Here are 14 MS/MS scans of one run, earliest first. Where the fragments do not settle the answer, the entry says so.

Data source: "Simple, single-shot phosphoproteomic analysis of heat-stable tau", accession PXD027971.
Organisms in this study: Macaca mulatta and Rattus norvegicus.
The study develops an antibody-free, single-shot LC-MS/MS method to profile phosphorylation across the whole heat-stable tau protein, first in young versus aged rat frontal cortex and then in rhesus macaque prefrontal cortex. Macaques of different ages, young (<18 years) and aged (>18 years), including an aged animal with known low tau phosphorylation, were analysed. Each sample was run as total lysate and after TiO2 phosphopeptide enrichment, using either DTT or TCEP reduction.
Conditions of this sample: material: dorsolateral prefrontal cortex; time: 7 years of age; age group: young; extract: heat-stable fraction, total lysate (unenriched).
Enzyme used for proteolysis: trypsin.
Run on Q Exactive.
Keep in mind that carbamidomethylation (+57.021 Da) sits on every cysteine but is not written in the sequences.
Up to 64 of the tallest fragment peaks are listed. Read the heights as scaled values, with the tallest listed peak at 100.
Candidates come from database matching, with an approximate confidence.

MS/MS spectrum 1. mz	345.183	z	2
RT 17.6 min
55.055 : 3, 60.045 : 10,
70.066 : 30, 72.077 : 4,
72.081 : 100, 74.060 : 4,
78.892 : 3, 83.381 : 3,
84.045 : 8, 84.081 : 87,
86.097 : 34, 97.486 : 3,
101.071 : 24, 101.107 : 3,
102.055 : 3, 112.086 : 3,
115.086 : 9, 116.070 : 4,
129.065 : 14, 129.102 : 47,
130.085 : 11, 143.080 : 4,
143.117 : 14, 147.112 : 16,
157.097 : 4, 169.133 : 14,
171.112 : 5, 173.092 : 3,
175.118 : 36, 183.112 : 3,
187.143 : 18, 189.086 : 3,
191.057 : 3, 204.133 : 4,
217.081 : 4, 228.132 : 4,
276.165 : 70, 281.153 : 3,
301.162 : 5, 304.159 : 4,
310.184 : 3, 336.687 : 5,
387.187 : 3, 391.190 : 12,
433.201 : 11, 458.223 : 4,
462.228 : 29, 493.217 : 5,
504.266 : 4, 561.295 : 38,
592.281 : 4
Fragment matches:
- 175.118: y1
- 276.165: y2
- 391.190: y3
- 462.228: y4
- 561.295: y5
- 281.153: y5++
- 129.065: b2
- 228.132: b3
- 101.071: a2
- 143.117: int. AV-CO
- 171.112: int. AV
- 189.086: int. DT-CO
- 217.081: int. DT
- 387.187: int. VADT
- 72.081: immonium V
- 74.060: immonium T
- 112.086: immonium R-NH3
Candidate sequences: {"GAVADTR": "leaning, 75%"}

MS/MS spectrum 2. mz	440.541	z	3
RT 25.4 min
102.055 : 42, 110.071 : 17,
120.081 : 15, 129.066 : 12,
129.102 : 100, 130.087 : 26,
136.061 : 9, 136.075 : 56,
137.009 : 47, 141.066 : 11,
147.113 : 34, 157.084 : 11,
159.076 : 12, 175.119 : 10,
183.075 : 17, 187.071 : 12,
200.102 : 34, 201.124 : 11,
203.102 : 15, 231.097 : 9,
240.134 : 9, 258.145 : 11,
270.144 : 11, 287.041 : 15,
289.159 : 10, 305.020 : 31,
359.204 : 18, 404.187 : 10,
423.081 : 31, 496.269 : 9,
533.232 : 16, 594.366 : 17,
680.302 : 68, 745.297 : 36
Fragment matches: none made
Candidate sequences: no peptide assigned

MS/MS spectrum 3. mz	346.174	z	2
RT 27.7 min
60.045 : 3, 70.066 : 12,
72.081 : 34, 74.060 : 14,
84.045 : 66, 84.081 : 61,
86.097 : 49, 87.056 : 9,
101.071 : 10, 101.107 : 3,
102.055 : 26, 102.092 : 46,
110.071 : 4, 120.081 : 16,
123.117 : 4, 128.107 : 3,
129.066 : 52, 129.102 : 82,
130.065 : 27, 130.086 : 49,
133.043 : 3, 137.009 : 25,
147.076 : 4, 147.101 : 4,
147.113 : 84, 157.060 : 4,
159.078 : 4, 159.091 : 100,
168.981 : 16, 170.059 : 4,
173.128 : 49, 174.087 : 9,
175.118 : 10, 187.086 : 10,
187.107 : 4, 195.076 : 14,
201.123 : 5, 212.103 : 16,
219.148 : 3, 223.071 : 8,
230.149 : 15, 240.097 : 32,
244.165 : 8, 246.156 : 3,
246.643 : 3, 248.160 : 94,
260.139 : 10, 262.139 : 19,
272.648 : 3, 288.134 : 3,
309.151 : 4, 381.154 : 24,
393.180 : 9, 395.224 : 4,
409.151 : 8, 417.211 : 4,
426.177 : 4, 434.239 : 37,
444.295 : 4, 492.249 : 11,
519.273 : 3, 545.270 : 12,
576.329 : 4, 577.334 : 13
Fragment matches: none made
Candidate sequences: unidentified

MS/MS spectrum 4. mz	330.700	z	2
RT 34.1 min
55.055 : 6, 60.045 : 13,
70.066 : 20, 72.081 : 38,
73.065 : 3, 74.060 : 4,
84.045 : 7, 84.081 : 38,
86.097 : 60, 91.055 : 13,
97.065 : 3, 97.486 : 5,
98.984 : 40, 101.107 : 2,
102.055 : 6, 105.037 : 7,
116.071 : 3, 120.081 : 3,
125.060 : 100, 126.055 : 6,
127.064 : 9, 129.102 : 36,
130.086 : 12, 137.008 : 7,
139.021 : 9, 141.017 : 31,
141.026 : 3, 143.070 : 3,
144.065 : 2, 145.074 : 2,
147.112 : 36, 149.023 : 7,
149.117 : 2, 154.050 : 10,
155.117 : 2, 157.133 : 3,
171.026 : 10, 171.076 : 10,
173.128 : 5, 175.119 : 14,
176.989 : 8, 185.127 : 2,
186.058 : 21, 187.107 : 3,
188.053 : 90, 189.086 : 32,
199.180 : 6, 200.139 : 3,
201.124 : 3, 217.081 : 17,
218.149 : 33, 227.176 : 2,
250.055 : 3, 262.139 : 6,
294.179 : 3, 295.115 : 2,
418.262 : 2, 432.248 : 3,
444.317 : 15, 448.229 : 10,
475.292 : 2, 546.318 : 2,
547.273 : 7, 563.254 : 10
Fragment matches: none made
Candidate sequences: no reliable match

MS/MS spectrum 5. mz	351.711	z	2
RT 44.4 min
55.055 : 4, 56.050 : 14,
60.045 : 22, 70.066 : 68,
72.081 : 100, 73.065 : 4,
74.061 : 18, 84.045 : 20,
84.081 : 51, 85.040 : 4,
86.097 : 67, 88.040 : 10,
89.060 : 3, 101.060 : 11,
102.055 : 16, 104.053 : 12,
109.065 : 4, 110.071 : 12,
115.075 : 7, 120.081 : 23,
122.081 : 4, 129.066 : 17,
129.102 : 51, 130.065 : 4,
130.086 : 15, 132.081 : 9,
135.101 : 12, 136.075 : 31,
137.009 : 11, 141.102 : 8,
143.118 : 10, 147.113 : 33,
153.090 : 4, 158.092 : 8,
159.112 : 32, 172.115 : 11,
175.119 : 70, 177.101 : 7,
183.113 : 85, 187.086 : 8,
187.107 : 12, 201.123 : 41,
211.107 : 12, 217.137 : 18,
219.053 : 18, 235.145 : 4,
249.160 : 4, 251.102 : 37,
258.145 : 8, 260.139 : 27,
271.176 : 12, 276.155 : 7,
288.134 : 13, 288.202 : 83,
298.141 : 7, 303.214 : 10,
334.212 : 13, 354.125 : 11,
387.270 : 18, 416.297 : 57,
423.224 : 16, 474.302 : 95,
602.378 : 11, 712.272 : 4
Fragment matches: none made
Candidate sequences: no confident match

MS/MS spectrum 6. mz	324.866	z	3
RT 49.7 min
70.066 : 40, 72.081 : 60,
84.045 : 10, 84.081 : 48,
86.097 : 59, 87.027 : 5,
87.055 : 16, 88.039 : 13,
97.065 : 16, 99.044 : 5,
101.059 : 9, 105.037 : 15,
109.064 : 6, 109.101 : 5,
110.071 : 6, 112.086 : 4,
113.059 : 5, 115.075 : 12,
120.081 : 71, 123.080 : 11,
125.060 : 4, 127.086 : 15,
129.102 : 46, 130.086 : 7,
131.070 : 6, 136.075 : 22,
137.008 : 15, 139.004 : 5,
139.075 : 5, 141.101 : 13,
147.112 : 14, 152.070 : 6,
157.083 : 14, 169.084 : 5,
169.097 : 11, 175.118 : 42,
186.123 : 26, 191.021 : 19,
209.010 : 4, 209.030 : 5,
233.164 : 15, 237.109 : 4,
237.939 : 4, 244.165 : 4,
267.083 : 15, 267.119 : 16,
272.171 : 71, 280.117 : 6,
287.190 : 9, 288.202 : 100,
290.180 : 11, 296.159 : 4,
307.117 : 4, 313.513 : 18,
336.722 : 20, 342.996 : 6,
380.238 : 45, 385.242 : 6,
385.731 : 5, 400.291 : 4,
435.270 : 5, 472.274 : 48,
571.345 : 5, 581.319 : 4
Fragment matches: none made
Candidate sequences: none found

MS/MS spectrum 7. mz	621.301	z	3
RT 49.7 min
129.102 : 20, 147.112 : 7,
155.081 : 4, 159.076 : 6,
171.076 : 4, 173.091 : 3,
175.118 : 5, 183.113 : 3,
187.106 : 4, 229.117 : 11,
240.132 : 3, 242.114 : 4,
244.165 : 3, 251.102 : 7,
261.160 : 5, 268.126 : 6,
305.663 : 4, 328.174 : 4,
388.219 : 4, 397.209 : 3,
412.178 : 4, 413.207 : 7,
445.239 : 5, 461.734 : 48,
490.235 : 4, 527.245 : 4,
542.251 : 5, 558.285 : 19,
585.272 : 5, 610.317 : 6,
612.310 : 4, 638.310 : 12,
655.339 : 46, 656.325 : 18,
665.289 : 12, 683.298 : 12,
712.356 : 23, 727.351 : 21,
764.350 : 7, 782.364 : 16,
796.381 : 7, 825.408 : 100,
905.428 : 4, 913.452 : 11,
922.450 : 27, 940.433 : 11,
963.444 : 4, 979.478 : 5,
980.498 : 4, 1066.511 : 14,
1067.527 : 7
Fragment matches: none made
Candidate sequences: unknown

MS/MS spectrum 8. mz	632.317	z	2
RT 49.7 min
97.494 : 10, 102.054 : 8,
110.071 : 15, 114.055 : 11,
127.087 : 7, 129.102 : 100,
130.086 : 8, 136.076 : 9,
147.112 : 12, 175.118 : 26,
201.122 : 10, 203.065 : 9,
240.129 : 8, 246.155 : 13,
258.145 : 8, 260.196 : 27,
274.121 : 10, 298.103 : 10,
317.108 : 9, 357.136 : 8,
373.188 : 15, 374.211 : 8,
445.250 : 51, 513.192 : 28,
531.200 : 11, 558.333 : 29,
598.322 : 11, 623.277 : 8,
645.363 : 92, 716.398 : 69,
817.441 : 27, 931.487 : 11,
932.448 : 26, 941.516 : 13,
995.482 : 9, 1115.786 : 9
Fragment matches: none made
Candidate sequences: no reliable match

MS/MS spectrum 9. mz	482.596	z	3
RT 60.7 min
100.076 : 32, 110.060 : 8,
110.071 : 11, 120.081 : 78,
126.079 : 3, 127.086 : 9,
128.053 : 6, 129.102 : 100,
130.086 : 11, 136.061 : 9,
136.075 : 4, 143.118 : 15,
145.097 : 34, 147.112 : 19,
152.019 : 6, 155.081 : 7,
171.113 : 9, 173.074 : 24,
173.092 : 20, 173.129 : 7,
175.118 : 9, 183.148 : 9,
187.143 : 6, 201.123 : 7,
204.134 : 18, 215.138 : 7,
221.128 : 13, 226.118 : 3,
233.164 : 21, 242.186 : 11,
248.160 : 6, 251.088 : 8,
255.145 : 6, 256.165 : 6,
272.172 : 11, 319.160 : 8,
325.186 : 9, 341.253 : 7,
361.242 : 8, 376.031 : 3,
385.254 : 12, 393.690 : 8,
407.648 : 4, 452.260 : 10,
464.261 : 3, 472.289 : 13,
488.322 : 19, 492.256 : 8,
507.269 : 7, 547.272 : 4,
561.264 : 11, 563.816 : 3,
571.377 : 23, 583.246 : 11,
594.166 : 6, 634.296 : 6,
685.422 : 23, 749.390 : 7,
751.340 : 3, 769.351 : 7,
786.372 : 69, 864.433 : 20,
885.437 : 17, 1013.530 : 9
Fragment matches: none made
Candidate sequences: not identified

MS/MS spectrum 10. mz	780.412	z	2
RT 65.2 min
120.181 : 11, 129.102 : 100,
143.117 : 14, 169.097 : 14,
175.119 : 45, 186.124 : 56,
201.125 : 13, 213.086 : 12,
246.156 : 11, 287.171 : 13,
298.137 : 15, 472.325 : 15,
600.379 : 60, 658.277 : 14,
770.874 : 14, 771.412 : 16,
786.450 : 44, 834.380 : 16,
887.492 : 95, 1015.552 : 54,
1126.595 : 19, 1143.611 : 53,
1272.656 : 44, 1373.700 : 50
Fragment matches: none made
Candidate sequences: none found
A peptide near this m/z would explain some peaks: GKTEQQTADQLLAR (2+), giving y1 175.119, b2 186.124, y2 246.156, b3 287.171, y4 472.325, y5 600.379, y7 786.450, y8 887.492, y9 1015.552, y10 1143.611, y11 1272.656, y12 1373.700

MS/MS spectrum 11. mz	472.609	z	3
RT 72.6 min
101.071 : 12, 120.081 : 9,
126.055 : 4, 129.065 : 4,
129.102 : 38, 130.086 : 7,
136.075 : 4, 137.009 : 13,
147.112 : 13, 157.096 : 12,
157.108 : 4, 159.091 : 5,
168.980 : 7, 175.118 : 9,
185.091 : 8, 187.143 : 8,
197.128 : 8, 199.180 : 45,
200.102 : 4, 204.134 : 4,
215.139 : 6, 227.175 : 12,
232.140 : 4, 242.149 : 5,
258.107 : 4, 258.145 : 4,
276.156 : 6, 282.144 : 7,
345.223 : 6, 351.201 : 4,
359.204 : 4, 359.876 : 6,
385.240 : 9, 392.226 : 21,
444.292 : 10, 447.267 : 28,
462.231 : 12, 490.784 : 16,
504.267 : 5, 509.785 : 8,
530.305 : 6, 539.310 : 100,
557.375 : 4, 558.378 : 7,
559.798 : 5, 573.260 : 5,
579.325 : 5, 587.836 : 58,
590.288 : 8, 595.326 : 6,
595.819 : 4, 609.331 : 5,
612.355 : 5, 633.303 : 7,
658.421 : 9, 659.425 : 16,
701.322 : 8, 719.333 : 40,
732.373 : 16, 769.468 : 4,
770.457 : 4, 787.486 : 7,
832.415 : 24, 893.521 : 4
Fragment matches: none made
Candidate sequences: none found

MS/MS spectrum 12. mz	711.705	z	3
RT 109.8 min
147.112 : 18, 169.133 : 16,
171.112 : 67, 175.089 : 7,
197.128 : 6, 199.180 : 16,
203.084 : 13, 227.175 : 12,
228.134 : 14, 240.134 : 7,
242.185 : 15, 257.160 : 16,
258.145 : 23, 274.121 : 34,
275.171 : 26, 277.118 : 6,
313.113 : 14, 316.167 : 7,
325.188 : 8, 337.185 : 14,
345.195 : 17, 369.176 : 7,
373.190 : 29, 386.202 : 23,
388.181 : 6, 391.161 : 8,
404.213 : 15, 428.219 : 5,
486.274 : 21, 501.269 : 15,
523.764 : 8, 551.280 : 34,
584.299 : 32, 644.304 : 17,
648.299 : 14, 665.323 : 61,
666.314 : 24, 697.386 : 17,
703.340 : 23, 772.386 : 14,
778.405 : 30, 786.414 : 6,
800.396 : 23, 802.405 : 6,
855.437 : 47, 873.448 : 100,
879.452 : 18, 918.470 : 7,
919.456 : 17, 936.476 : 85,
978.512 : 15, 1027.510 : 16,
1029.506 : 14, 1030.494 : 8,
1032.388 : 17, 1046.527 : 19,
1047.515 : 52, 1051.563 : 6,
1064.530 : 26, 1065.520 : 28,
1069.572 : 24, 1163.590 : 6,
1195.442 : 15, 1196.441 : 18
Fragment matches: none made
Candidate sequences: none found

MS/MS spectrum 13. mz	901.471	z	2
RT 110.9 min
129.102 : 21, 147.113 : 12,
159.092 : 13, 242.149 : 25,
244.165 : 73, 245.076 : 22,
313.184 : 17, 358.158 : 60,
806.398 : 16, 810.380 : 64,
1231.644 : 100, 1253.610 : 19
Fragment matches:
- 147.113: y1
- 244.165: y2
- 806.398: y7
- 242.149: b2
- 313.184: b3
- 129.102: y1-H2O
Candidate sequences: {"LQAEAQELLGYQVDPK": "fairly confident, 90%"}
Bonds covered: 5 of 15
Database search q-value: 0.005

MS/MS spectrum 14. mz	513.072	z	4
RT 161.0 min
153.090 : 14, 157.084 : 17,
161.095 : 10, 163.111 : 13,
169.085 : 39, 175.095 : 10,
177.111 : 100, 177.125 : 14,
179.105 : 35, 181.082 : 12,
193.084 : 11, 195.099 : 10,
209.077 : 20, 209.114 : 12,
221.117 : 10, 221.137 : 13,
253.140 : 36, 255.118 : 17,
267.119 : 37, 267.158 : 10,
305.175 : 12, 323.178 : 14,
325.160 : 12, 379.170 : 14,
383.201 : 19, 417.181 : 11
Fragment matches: none made
Candidate sequences: no confident match